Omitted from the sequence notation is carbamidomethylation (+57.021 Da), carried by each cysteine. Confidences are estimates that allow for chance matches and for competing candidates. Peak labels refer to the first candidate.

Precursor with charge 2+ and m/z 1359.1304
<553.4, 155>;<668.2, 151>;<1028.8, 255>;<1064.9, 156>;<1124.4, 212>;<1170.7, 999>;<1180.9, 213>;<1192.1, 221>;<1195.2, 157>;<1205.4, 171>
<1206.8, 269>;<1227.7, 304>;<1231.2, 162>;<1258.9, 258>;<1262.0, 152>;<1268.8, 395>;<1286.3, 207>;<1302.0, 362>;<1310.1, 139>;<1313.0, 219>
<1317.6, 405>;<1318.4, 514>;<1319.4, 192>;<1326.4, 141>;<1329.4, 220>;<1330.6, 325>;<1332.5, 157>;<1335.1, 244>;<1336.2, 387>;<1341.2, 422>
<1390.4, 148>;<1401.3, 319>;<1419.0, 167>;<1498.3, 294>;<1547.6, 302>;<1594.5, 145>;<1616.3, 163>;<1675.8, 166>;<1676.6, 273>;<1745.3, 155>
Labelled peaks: 668.2 y5, 1547.6 y12, 1675.8 y13 +Q, 1064.9 y17++, 1317.6 b11, 1124.4 y9-H2O, 1170.7 y19++ or b10
Assignment: TYLPNPEQVQFEEVFDLFCEGR (about even, 60%)

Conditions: Proteins were subjected to digestion with trypsin. Frag. method: CID. Fragment masses are of low resolution, good to about 0.5 m/z.